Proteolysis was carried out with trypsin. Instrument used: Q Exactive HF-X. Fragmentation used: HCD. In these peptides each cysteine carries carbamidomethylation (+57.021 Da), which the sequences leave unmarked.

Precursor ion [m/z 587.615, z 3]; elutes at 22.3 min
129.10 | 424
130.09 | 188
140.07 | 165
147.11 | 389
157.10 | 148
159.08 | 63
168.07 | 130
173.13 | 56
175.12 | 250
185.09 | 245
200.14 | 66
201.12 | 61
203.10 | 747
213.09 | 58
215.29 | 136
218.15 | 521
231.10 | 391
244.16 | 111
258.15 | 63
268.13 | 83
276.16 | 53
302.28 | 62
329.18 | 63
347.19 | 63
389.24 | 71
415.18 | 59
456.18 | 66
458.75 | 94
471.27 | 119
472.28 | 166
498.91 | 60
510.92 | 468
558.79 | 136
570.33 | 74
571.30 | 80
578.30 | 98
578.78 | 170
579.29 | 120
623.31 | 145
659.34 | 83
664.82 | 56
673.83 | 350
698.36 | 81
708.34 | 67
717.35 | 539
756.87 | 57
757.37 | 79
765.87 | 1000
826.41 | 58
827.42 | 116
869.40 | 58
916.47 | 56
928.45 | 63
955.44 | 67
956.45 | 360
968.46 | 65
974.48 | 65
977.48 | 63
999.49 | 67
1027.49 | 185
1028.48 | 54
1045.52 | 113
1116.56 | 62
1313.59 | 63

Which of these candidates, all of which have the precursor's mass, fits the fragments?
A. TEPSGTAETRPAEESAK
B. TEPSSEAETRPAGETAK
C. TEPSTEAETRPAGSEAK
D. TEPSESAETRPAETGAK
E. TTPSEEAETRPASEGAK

C. Matches among the b and y ions: 7 for A, 8 for B, 12 for C, 7 for D and 10 for E.

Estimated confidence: 0.99
Peak annotations:
mz,ion
147.11,y1
218.15,y2
347.19,y3
659.34,y7
458.75,y9^2
558.79,y11^2
623.31,y12^2
673.83,y13^2
717.35,y14^2
765.87,y15^2
510.92,y15^3
231.10,b2
415.18,b4
129.10,y1-H2O
130.09,y1-NH3
200.14,y2-H2O
201.12,y2-NH3
329.18,y3-H2O
664.82,y13-H2O^2
708.34,y14-H2O^2
756.87,y15-H2O^2
757.37,y15-NH3^2
213.09,b2-H2O
203.10,a2
157.10,internal PS-CO
185.09,internal PS